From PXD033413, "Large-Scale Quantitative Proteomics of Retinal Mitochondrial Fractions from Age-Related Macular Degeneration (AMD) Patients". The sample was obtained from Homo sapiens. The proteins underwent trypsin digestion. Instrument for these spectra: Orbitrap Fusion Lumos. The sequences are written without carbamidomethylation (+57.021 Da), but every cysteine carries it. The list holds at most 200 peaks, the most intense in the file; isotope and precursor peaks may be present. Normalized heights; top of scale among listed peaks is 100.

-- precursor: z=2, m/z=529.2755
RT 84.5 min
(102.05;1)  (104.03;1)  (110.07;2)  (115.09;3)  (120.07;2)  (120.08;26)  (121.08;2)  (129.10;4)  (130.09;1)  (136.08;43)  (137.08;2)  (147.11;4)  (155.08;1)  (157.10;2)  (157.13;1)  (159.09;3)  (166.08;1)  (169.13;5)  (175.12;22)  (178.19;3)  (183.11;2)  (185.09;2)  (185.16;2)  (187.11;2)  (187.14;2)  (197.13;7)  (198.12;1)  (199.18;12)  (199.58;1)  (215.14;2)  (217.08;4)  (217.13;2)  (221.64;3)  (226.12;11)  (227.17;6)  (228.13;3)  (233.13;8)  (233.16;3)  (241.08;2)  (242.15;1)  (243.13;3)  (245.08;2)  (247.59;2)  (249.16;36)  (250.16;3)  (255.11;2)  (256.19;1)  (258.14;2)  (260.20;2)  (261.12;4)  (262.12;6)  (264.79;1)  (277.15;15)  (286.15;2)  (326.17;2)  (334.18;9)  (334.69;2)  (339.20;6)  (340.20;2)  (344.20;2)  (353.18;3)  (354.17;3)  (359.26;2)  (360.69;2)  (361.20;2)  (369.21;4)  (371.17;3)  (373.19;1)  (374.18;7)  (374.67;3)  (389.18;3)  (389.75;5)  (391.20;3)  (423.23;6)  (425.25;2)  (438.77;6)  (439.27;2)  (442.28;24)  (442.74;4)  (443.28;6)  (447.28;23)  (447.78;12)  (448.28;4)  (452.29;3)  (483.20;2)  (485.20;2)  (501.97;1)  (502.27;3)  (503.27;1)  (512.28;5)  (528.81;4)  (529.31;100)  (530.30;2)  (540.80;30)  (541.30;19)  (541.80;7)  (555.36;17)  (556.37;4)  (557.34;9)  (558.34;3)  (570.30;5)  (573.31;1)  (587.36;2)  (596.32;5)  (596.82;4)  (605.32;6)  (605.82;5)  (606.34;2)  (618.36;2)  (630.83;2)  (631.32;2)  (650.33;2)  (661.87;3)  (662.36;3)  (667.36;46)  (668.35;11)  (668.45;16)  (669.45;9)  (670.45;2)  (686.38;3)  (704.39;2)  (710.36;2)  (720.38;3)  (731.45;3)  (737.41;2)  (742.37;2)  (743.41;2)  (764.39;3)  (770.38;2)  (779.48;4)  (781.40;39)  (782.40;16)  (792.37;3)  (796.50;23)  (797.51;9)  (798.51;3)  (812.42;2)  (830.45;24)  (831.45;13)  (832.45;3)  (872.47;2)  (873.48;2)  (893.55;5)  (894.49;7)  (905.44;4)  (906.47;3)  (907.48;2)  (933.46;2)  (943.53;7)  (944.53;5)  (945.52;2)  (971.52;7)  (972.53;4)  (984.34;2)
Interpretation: YLNPFFTR (confidence 99%)
PTMs: none
Formula: C52H72N12O12
Calculated mass: 1056.5393 Da
Precursor mass error: -2.7 ppm
From protein: Sodium/hydrogen exchanger 8 (SLC9A8, Q9Y2E8)
Residues: 534-541
Organism: Homo sapiens
Interpreted peaks:
m/z 175.12: y(1) +R
m/z 423.23: y(3) +FT
m/z 570.30: y(4) +F
m/z 667.36: y(5) +P
m/z 334.18: y(5)^2
m/z 781.40: y(6) +N
m/z 894.49: y(7) +L
m/z 277.15: b(2) +YL
m/z 391.20: b(3) +N
m/z 650.33: y(5)-NH3
m/z 373.19: b(3)-H2O
m/z 249.16: a(2)
m/z 120.08: imm F
m/z 136.08: imm Y
m/z 121.08: imm F+i
m/z 137.08: imm Y+i
m/z 250.16: a(2)+i
m/z 334.69: y(5)^2+i
m/z 782.40: y(6)+i